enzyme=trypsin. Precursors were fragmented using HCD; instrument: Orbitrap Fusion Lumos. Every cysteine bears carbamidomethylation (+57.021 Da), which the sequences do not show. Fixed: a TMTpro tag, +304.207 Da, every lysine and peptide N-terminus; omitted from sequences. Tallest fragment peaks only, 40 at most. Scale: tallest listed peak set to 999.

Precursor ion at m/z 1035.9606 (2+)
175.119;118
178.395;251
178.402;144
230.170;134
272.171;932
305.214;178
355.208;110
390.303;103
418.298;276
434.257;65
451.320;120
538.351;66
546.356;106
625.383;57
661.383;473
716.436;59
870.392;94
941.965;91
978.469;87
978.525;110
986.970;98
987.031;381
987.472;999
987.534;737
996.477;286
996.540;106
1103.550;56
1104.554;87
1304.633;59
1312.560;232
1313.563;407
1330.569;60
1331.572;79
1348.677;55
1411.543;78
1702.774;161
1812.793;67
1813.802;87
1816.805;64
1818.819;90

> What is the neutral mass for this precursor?
Applying (m/z − 1.00728) × 2 yields 2069.907 Da.

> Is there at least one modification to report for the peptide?
Yes, it is modified: phosphorylation on T13.

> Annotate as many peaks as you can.
y1 = 175.119 | y2 = 272.171 | whole tag = 305.214 | y3-H3PO4 = 355.208 | a1 = 390.303 | b1 = 418.298 | b2 = 546.356 | b3 = 661.383 | y8-H3PO4 = 870.392 | parent-H3PO4^2+ = 986.970 | b7 = 1103.550 | y12-H3PO4 = 1312.560

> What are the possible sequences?
IQDPTEDAEAEDT(ph)PR [99%]

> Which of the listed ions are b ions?
b1, b2, b3 and b7.

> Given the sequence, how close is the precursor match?
Calculated m/z 1035.9630 implies an error of -2.3 ppm.

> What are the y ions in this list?
y1 and y2.